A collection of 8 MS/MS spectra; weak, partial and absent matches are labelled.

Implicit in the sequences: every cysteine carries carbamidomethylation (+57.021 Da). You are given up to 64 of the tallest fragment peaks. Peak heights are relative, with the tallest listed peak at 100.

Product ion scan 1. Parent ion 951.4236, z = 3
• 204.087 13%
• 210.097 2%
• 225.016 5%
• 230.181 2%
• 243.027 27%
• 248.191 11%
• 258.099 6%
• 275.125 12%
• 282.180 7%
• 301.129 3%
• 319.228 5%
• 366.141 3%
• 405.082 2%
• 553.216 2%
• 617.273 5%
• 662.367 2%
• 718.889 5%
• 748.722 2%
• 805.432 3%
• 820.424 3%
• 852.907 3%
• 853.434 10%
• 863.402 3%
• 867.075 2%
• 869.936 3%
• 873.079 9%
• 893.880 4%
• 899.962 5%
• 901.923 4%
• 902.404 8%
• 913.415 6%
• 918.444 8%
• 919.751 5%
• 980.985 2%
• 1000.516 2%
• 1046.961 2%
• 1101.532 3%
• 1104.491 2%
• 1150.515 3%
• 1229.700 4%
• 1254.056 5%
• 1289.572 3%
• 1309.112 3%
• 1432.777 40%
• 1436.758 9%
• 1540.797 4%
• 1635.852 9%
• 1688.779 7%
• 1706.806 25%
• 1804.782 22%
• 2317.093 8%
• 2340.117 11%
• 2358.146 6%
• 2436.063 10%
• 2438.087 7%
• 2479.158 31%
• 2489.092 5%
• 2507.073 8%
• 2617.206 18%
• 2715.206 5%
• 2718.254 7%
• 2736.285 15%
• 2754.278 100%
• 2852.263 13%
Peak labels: 248.191 (y2 +PK[Label:2H(4)]), 319.228 (y3 +A), 662.367 (y6 +DLD), 1540.797 (y14), 1289.572 (y22++), 2715.206 (y23 +H), 275.125 (b2 +HH), 553.216 (b4 +YD), 230.181 (y2-H2O), 869.936 (y16-H3PO4++), 1000.516 (y18-H3PO4++), 1101.532 (y20-H3PO4++), 2317.093 (y21-H3PO4), 2617.206 (y23-H3PO4), 1309.112 (y23-H3PO4++), 1046.961 (b18-H3PO4++), 1104.491 (b19-H3PO4++), 2436.063 (b21-H3PO4), 2507.073 (b22-H3PO4), 1254.056 (b22-H3PO4++), 2852.263 (precursor)
Top candidate: HHYDSDEK[Label:2H(4)]S[Phospho]ETR[Label:13C(6)]ENGVTDDLDAPK[Label:2H(4)]
Assignment confidence: 0.55
Next best: HHYDSDEK[Label:2H(4)]SETR[Label:13C(6)]ENGVT[Phospho]DDLDAPK[Label:2H(4)] [0.20]; HHYDSDEK[Label:2H(4)]SET[Phospho]R[Label:13C(6)]ENGVTDDLDAPK[Label:2H(4)] [0.10]
Species: Homo sapiens

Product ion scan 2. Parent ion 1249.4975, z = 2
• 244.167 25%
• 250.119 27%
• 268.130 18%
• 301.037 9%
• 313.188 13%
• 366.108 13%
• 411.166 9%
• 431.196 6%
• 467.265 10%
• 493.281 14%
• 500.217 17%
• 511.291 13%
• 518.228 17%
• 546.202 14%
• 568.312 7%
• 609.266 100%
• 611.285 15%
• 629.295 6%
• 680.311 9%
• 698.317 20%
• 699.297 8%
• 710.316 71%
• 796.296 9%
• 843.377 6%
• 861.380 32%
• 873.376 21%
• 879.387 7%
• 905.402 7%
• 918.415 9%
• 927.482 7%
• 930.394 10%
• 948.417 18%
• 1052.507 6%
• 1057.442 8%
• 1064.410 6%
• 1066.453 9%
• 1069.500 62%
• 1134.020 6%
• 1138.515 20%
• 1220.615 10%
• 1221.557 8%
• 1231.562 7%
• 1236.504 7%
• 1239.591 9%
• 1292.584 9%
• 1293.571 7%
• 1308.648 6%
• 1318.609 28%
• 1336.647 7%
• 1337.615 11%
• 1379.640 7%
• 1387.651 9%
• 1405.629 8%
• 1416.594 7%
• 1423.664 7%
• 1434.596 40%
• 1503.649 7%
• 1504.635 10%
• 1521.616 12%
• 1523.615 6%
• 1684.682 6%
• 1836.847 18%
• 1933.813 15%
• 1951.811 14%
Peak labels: 244.167 (y2 +PK), 411.166 (y3 +S[Phospho]), 609.266 (y5 +PT), 710.316 (y6 +T), 873.376 (y7 +Y), 1069.500 (y9 +PV), 1236.504 (y10 +S[Phospho]), 1434.596 (y12 +PT), 1521.616 (y13 +S), 1684.682 (y14 +Y), 1064.410 (b9), 313.188 (y3-H3PO4), 511.291 (y5-H3PO4), 1138.515 (y10-H3PO4), 1416.594 (y12-H2O), 1423.664 (y13-H3PO4), 1951.811 (y17-H3PO4), 431.196 (b4-H2O), 518.228 (b5-H3PO4), 796.296 (b7-H2O), 879.387 (b8-H3PO4), 366.108 (internal PTS[Phospho])
Top candidate: YSPTS[Phospho]PTYSPTS[Phospho]PVYTPTS[Phospho]PK
Assignment confidence: 0.75
Next best: YS[Phospho]PTSPTYSPTS[Phospho]PVYTPTS[Phospho]PK [0.15]; YSPT[Phospho]SPTYSPTS[Phospho]PVYTPTS[Phospho]PK [0.10]
Species: Homo sapiens

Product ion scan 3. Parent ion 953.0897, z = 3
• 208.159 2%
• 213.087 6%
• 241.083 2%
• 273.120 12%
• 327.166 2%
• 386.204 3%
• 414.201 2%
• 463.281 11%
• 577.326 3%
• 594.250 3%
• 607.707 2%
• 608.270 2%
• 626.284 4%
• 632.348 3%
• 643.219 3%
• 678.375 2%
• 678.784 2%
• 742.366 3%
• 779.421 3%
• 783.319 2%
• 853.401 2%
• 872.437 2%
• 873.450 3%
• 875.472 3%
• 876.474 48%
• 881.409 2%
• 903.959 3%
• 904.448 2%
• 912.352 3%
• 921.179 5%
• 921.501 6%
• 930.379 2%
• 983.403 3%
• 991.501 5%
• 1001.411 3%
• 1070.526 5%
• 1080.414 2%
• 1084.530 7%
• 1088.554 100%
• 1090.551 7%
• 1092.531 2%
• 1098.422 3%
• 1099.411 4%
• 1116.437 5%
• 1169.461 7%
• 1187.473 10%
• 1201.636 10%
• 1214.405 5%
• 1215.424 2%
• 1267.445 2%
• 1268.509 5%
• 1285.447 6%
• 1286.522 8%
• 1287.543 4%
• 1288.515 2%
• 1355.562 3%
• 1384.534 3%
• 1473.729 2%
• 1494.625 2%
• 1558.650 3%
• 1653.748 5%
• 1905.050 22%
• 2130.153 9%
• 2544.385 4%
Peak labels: 208.159 (y2 +GK[Label:2H(4)]), 463.281 (y5 +PSA), 577.326 (y6 +N), 678.375 (y7 +T), 779.421 (y8 +T), 876.474 (y9 +P), 991.501 (y10 +D), 1088.554 (y11 +P), 1201.636 (y12 +L), 1214.405 (b11), 1285.447 (b12 +A), 1384.534 (b13 +V), 241.083 (b2-H2O), 930.379 (b9-H3PO4), 1001.411 (b10-H3PO4), 1116.437 (b11-H3PO4), 1187.473 (b12-H3PO4), 1267.445 (b12-H2O), 1558.650 (b16-H3PO4), 213.087 (internal PD), 273.120 (internal SGQ), 386.204 (internal SGQL), 414.201 (internal PTTN)
Top candidate: EEGS[Phospho]LSDTEADAVSGQLPDPTTNPSAGK[Label:2H(4)]
Assignment confidence: 0.55
Next best: EEGSLS[Phospho]DTEADAVSGQLPDPTTNPSAGK[Label:2H(4)] [0.30]; EEGSLSDT[Phospho]EADAVSGQLPDPTTNPSAGK[Label:2H(4)] [0.10]
Species: Homo sapiens

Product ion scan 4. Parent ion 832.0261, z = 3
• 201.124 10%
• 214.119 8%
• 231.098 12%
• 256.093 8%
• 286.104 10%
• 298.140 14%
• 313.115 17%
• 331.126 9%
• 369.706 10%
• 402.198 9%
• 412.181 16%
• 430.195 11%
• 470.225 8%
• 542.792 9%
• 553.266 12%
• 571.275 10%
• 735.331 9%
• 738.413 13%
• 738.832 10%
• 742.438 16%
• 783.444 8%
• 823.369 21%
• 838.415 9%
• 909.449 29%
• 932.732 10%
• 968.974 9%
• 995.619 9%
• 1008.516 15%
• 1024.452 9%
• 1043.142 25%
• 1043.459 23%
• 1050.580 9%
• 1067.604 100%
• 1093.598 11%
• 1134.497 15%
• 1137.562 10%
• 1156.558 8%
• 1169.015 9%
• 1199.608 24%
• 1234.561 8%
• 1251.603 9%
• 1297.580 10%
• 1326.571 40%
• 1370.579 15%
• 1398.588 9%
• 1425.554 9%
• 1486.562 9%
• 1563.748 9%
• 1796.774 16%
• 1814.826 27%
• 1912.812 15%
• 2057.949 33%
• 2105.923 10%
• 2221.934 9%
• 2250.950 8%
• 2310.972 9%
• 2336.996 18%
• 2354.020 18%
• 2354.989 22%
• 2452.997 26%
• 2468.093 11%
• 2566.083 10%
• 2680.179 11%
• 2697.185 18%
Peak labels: 838.415 (y7), 909.449 (y8 +A), 1008.516 (y9 +V), 1137.562 (y10 +E), 1251.603 (y11 +N), 968.974 (y17++), 1486.562 (b13), 1043.459 (y18-H2O++), 286.104 (b3-H2O)
Top candidate: SSESS[Phospho]PNHSLHNEVADDSQLEK[Label:2H(4)]
Assignment confidence: 0.40
Next best: S[Phospho]SESSPNHSLHNEVADDSQLEK[Label:2H(4)] [0.25]; SS[Phospho]ESSPNHSLHNEVADDSQLEK[Label:2H(4)] [0.10]; SSES[Phospho]SPNHSLHNEVADDSQLEK[Label:2H(4)] [0.10]
Species: Homo sapiens

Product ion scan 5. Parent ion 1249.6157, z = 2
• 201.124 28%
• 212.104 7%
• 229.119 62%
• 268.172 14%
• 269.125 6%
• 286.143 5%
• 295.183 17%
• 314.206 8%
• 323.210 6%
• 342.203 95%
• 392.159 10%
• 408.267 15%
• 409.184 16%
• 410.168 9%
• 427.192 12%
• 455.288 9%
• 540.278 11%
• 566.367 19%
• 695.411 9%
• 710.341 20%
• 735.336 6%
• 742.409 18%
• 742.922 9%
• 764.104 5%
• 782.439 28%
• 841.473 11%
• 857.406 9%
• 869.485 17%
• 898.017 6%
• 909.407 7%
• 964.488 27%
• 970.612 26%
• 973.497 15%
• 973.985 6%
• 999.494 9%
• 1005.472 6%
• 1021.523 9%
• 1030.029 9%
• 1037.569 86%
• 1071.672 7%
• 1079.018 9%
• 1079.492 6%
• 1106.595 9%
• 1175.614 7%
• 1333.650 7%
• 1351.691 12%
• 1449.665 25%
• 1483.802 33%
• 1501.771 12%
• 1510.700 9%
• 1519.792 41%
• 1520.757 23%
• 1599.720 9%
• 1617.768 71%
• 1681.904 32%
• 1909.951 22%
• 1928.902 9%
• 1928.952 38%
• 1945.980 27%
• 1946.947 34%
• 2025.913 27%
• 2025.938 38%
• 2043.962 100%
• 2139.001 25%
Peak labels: 295.183 (y2 +NR[Label:13C(6)]), 408.267 (y3 +L), 695.411 (y6 +SSL), 782.439 (y7 +S), 869.485 (y8 +S), 1037.569 (y10 +PA), 1449.665 (y14), 1617.768 (y16 +PA), 2043.962 (y21), 1079.018 (y22++ +L), 229.119 (b2 +DL), 342.203 (b3 +I), 455.288 (b4 +L), 1106.595 (b12), 1351.691 (y14-H3PO4), 1519.792 (y16-H3PO4), 1599.720 (y16-H2O), 1928.902 (y20-H2O), 1945.980 (y21-H3PO4), 2025.938 (y21-H2O), 973.497 (y21-H3PO4++), 2139.001 (y22-H2O), 1030.029 (y22-H3PO4++), 201.124 (a2), 314.206 (a3), 212.104 (internal PN), 269.125 (internal PNG), 427.192 (internal PNGGT)
Top candidate: DLILPNGGTPAGTSS[Phospho]PASSSSLLNR[Label:13C(6)]
Assignment confidence: 0.80
Next best: DLILPNGGTPAGTS[Phospho]SPASSSSLLNR[Label:13C(6)] [0.15]
Species: Homo sapiens

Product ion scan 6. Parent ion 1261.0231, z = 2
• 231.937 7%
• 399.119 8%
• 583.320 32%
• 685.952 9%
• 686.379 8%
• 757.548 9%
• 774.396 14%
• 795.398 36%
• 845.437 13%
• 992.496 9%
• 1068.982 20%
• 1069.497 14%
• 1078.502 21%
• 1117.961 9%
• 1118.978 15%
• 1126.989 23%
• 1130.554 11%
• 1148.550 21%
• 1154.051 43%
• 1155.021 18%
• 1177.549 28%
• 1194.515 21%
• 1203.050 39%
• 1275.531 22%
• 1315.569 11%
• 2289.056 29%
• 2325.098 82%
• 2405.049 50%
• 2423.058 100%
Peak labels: 583.320 (y5), 795.398 (y7 +PD), 1275.531 (y11), 774.396 (b8), 845.437 (b9 +A), 992.496 (b10 +F), 1177.549 (y11-H3PO4), 1126.989 (y21-H3PO4++), 1148.550 (b12-H3PO4)
Top candidate: GLPNGPTHAFSS[Phospho]PSES[Phospho]PDSTVDR[Label:13C(6)]
Assignment confidence: 0.70
Next best: GLPNGPTHAFS[Phospho]SPSES[Phospho]PDSTVDR[Label:13C(6)] [0.10]; GLPNGPTHAFSS[Phospho]PS[Phospho]ESPDSTVDR[Label:13C(6)] [0.05]
Species: Homo sapiens

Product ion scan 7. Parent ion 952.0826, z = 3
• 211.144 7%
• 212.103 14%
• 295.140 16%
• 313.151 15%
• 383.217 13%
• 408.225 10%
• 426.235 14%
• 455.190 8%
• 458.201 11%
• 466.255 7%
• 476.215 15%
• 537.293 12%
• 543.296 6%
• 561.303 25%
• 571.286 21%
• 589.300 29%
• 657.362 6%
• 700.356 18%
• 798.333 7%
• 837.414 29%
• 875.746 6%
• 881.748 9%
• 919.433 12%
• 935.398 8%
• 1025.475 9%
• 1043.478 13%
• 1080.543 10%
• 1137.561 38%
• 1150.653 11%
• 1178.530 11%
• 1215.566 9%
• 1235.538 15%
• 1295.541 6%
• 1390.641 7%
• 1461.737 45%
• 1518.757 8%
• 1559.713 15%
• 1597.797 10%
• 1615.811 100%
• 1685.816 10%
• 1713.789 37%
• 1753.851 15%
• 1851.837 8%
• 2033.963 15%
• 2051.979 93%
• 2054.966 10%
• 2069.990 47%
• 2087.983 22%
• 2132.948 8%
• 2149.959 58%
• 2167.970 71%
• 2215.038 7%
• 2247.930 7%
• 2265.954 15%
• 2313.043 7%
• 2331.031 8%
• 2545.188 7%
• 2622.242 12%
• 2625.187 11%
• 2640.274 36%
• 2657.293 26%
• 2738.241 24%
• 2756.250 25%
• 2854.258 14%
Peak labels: 383.217 (y3 +MAR[Label:13C(6)]), 798.333 (y6 +YAT[Phospho]), 935.398 (y7 +H), 1235.538 (y11), 1559.713 (y15), 1713.789 (y17 +PG), 2265.954 (y22), 211.144 (b2 +LP), 426.235 (b4 +NT), 589.300 (b5 +Y), 1295.541 (b12), 466.255 (y4-H3PO4), 537.293 (y5-H3PO4), 700.356 (y6-H3PO4), 837.414 (y7-H3PO4), 1080.543 (y10-H3PO4), 1137.561 (y11-H3PO4), 1461.737 (y15-H3PO4), 1518.757 (y16-H3PO4), 1615.811 (y17-H3PO4), 2167.970 (y22-H3PO4), 2247.930 (y22-H2O), 2331.031 (y23-H3PO4), 408.225 (b4-H2O), 571.286 (b5-H2O), 1043.478 (b10-H3PO4), 561.303 (a5), 919.433 (precursor-H3PO4+++), 2854.258 (precursor), 212.103 (internal PN), 295.140 (internal PNT-H2O), 313.151 (internal PNT), 476.215 (internal PNTY)
Top candidate: LPNTYPNSSS[Phospho]PGPGGLGGSVHYAT[Phospho]MAR[Label:13C(6)]
Assignment confidence: 0.60
Next best: LPNTYPNS[Phospho]SSPGPGGLGGSVHYAT[Phospho]MAR[Label:13C(6)] [0.30]; LPNTYPNSS[Phospho]SPGPGGLGGSVHYAT[Phospho]MAR[Label:13C(6)] [0.05]
Species: Homo sapiens

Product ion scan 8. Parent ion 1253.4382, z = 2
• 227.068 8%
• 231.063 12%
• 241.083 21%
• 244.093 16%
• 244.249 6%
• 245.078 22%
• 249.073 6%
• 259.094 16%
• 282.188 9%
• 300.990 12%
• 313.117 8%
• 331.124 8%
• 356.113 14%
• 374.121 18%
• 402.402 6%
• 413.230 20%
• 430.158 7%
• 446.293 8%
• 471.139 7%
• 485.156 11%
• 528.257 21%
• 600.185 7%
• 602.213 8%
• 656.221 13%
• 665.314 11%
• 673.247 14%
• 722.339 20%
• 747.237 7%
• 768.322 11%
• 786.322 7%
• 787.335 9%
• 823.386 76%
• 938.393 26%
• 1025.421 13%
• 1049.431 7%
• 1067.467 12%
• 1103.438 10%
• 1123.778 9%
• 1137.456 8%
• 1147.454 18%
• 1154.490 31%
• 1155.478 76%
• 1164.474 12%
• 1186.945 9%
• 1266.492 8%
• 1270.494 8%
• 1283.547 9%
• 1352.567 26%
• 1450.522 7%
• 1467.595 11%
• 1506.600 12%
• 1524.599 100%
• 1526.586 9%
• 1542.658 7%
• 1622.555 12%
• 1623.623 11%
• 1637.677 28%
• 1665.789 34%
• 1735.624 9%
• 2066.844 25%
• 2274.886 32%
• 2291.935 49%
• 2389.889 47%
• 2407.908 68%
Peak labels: 282.188 (y2 +TR[Label:13C(6)]), 413.230 (y3 +M), 528.257 (y4 +D), 665.314 (y5 +H), 722.339 (y6 +G), 823.386 (y7 +T), 1067.467 (y9 +ED), 1154.490 (y10 +S), 1283.547 (y11 +E), 1450.522 (y12 +S[Phospho]), 1622.555 (y14 +GD), 244.093 (b2 +NE), 331.124 (b3 +S), 1049.431 (y9-H2O), 1137.456 (y10-NH3), 1266.492 (y11-NH3), 1352.567 (y12-H3PO4), 1467.595 (y13-H3PO4), 1524.599 (y14-H3PO4), 1637.677 (y15-H3PO4), 227.068 (b2-NH3), 313.117 (b3-H2O), 602.213 (b6-H3PO4), 673.247 (b7-H3PO4), 786.322 (b8-H3PO4), 245.078 (internal ED)
Top candidate: NESSDS[Phospho]ALGDS[Phospho]ESEDTGHDMTR[Label:13C(6)]
Assignment confidence: 0.65
Next best: NESS[Phospho]DSALGDS[Phospho]ESEDTGHDMTR[Label:13C(6)] [0.25]
Species: Homo sapiens

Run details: Sample organism: Homo sapiens. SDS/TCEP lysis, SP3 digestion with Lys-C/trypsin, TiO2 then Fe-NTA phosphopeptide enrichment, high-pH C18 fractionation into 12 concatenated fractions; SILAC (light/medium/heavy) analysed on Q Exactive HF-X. Digestion protease: trypsin. Instrument for these spectra: Q Exactive HF-X. Where isotope peaks gave a fragment's charge, it was converted to its singly charged m/z.